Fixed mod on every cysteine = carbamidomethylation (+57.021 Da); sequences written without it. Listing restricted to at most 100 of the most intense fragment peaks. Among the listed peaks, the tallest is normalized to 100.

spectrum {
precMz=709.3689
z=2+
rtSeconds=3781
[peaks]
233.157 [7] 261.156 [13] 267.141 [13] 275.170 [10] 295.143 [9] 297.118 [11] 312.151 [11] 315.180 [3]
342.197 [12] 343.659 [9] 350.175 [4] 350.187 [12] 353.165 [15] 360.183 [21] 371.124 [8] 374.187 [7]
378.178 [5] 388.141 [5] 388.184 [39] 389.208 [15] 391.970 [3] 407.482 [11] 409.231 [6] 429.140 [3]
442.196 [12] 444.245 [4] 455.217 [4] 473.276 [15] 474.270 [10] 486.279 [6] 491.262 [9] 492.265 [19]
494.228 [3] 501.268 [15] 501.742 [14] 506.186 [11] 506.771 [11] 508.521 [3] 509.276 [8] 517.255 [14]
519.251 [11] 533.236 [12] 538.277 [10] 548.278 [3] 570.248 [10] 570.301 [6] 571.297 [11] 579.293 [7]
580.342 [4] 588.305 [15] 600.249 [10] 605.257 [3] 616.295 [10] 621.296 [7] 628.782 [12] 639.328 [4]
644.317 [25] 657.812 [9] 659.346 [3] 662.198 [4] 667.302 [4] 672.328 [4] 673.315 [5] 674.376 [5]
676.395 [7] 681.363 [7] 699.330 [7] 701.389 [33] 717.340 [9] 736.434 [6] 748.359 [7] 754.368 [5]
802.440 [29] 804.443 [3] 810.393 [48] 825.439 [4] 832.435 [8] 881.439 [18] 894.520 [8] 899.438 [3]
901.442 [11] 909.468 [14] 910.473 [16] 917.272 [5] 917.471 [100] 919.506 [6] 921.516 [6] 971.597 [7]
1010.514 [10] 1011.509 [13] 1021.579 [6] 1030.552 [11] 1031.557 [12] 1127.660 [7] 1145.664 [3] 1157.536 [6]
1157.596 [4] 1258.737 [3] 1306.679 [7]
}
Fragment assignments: 275.170 (y2) | 389.208 (y4) | 588.305 (y6) | 701.389 (y7) | 802.440 (y8) | 917.471 (y9) | 1030.552 (y10) | 1306.679 (y12) | 388.184 (b3) | 501.268 (b4) | 616.295 (b5) | 717.340 (b6) | 506.771 (y10-H2O^2) | 699.330 (b6-H2O) | 1011.509 (b9-H2O) | 473.276 (a4) | 1031.557 (y10 iso1)
Top candidate: (pyro)-QYIIDTIAQGGQK
Posterior probability: 0.99
Alternatives: none in contention
Calculated mass: 1416.7249 Da
Precursor mass error: -1.2 ppm
Explained intensity: 33%
Neutral mass: 1416.723 Da
Stretches of unproven order: Y2-I3, A8-Q9, Q12-K13

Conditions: Proteolysis: trypsin.